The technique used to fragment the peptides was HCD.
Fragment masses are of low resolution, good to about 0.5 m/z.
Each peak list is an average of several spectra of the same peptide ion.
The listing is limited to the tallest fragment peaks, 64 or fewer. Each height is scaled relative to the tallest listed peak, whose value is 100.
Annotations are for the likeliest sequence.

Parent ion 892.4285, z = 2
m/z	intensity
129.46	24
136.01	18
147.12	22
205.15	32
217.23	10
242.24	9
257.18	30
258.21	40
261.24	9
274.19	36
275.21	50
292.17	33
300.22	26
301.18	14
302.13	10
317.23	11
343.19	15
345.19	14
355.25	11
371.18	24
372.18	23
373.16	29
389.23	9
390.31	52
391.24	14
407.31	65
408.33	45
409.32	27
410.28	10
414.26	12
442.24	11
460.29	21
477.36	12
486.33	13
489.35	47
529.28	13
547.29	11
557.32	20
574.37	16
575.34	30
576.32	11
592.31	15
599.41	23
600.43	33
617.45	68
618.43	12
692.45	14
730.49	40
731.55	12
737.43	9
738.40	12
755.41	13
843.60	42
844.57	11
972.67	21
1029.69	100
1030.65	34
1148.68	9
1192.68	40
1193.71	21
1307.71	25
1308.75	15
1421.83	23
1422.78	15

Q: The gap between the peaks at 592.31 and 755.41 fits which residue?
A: Gap 163.10: tyrosine (Y), residue mass 163.06.

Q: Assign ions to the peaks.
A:
147.12 y1 +K
275.21 y2 +Q
390.31 y3 +D
489.35 y4 +V
617.45 y5 +Q
730.49 y6 +I
843.60 y7 +L
972.67 y8 +E
1029.69 y9 +G
1192.68 y10 +Y
1307.71 y11 +D
1421.83 y12 +N
205.15 b2 +FG
292.17 b3 +S
477.36 b5 +AN
592.31 b6 +D
755.41 b7 +Y
257.18 y2-H2O
258.21 y2-NH3
373.16 y3-NH3
599.41 y5-H2O
274.19 b3-H2O
345.19 b4-H2O
460.29 b5-NH3
574.37 b6-H2O
575.34 b6-NH3
737.43 b7-H2O
738.40 b7-NH3
136.01 imm(Y)
391.24 y3 13C
576.32 b6-NH3 13C
618.43 y5 13C
731.55 y6 13C
844.57 y7 13C
1030.65 y9 13C
1193.71 y10 13C
1308.75 y11 13C
1422.78 y12 13C

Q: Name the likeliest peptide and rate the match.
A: {"FGSANDYGELIQVDQK": "99%"}

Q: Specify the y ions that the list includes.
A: y1, y2, y3, y4, y5, y6, y7, y8, y9, y10, y11 and y12.